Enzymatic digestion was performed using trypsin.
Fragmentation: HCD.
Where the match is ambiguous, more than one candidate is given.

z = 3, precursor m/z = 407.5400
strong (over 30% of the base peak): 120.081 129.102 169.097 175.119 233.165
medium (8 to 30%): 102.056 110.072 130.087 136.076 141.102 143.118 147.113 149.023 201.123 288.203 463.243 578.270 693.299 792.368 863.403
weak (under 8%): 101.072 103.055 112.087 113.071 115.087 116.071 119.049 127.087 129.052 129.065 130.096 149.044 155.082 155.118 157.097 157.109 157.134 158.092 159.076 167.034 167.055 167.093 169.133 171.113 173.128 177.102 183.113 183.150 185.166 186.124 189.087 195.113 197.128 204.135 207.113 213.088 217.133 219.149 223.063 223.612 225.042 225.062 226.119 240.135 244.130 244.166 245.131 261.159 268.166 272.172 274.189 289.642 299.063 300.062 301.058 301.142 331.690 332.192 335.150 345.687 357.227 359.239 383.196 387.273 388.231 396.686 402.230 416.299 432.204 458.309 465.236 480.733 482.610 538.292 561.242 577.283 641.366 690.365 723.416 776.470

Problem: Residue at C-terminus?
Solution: Arginine (R).

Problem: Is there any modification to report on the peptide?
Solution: Yes. On the peptide: carbamidomethylation on C9.

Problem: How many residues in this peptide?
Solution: 10 residues.

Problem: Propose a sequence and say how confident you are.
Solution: LFPAVDDKC(cam)R
Estimated confidence: 0.99

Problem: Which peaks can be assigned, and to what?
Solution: imm(R-NH3) = 112.087; imm(F) = 120.081; y1-H2O = 157.109; y1-NH3 = 158.092; y1 = 175.119; y3-NH3^2+ = 223.612; a2 = 233.165; b2 = 261.159; int(PAV) = 268.166; y4^2+ = 289.642; y2 = 335.150; y6^2+ = 396.686; y7^2+ = 432.204; y3 = 463.243; y8^2+ = 480.733; y4-NH3 = 561.242; y4 = 578.270; y5 = 693.299; y6 = 792.368; y7 = 863.403

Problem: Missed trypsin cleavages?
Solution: The count is 1, after K8.

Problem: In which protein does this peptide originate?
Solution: WD repeat-containing protein 19 (WDR19, Q8NEZ3), residues 468 to 477.